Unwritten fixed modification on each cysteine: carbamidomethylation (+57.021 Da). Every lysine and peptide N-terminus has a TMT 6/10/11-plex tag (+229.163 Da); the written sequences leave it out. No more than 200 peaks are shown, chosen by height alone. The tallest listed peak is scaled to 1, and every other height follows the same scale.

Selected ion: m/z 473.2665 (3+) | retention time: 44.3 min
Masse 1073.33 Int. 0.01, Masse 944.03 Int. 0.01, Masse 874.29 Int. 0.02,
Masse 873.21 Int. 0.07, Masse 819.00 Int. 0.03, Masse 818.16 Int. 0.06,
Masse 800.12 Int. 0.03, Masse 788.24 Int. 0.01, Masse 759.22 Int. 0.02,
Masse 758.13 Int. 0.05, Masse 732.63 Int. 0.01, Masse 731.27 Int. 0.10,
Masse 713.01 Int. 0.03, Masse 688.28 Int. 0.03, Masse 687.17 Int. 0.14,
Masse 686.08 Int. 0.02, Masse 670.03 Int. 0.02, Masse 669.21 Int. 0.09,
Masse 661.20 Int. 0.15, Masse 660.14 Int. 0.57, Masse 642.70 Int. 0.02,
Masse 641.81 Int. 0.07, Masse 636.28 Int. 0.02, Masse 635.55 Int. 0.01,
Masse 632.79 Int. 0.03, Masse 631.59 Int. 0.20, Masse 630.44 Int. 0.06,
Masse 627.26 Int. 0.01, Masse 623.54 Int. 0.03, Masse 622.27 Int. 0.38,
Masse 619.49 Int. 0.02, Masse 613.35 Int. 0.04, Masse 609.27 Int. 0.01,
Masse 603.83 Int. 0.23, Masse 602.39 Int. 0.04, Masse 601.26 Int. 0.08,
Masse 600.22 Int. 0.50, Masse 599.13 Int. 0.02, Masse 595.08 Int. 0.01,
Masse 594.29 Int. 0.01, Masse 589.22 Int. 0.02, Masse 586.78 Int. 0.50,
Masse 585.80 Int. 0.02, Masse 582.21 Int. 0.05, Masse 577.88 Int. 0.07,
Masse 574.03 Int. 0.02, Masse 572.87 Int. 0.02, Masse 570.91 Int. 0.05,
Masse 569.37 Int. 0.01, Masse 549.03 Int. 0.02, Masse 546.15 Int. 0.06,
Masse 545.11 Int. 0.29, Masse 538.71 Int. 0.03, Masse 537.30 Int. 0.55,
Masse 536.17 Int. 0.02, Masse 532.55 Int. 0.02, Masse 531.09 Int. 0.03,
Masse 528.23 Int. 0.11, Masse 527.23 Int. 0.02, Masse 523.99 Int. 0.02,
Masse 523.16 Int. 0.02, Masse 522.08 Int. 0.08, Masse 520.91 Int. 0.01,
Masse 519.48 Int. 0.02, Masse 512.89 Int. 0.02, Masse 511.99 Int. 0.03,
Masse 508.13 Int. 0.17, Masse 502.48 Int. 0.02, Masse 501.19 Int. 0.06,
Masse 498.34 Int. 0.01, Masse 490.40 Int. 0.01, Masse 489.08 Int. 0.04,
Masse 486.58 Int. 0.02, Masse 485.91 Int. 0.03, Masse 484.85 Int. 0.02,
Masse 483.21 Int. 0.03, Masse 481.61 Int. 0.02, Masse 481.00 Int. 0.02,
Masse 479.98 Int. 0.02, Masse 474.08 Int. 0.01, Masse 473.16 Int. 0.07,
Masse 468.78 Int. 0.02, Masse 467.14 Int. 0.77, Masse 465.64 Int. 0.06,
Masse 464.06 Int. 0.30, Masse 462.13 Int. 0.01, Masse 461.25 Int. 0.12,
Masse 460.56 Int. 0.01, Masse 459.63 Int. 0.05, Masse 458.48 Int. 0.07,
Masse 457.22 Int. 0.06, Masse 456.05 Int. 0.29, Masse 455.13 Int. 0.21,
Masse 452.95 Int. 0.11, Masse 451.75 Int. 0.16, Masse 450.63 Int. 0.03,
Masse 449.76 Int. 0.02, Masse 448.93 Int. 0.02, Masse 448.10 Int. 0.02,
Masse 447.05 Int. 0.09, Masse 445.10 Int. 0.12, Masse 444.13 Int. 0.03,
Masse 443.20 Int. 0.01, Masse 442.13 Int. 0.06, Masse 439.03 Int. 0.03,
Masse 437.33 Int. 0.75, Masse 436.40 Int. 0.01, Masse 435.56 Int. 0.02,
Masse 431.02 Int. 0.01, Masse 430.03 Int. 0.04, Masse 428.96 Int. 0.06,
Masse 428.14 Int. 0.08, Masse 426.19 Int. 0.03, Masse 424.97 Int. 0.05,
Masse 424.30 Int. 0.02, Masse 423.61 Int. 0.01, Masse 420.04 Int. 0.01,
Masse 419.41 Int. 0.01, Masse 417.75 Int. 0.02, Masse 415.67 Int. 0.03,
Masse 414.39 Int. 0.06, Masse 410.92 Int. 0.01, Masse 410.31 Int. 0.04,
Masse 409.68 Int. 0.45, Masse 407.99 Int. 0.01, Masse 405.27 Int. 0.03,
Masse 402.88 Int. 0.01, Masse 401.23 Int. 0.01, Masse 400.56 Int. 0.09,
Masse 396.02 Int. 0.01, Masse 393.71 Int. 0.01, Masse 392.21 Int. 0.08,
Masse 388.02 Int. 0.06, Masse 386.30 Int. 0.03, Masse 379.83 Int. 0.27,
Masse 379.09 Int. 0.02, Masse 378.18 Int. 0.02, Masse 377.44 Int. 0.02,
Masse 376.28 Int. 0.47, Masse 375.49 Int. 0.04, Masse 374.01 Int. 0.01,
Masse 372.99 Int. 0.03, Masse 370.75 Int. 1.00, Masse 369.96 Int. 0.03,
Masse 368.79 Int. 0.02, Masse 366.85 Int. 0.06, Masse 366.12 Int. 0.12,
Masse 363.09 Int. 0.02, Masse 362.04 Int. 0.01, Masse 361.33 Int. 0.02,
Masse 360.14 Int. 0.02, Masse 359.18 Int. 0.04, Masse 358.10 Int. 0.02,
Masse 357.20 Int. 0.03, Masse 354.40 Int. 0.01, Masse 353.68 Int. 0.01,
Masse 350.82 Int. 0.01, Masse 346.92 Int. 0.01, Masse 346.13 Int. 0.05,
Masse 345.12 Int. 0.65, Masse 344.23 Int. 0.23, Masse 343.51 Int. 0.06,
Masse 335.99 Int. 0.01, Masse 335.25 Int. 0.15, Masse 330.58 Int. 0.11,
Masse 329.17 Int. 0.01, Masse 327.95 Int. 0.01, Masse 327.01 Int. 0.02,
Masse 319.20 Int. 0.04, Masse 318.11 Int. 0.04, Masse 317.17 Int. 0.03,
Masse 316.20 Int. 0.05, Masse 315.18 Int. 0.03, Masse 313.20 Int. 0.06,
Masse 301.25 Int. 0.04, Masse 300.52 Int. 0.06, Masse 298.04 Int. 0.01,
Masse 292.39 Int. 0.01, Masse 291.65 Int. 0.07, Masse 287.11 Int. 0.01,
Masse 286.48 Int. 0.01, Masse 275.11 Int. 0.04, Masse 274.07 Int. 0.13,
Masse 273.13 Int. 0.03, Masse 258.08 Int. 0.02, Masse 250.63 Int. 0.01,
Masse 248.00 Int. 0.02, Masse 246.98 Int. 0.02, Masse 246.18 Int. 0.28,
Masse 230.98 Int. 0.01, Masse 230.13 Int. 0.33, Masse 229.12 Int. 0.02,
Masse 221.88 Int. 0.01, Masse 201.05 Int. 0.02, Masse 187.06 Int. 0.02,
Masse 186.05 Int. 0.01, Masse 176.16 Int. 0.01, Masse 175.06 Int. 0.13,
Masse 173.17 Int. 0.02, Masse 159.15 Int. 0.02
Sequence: LASVSADAEVAR, 0.99
Formula: C57[13C]4H105N16[15N]O21
Monoisotopic mass: 1416.7775 Da
Error: +0.1 ppm
Intensity explained: 55%
Backbone bonds with an ion: 8 of 11
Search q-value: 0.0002
From protein: Microtubule-associated protein 2 (Map2, P20357)
Position in protein: 821-832
Neutral mass: 1416.778 Da
Matched peaks:
175.06 y1
330.58 y6++
344.23 b5++
345.12 y3
366.12 y7++
370.75 b6-H2O++
379.83 b6++
400.56 y8-H2O++
409.68 y8++
437.33 b7++
456.05 y4-H2O
457.22 y4-H2O isotope
467.14 precursor-H2O+++
483.21 b3-H2O
501.19 b3
528.23 b9-H2O++ or y5-NH3
537.30 b9++
545.11 y5
546.15 y5 isotope
582.21 b4-H2O
586.78 b10++
600.22 b4
601.26 b4 isotope
622.27 b11++
660.14 y6
661.20 y6 isotope
669.21 b5-H2O
670.03 b5-H2O isotope
687.17 b5
688.28 b5 isotope
731.27 y7
818.16 y8
819.00 y8 isotope

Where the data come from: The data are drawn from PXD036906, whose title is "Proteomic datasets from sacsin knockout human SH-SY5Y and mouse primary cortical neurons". Origin (species): Mus musculus. Lysates acetone precipitated, reduced, alkylated, trypsin digested, TMT labelled and mixed, high pH reversed-phase fractionated into 24 concatenated fractions; nanoLC C18 on Orbitrap Fusion Lumos in SPS-MS3 mode. Digested with trypsin. Fragmentation technique: CID. Fragment m/z values are accurate only to about 0.5.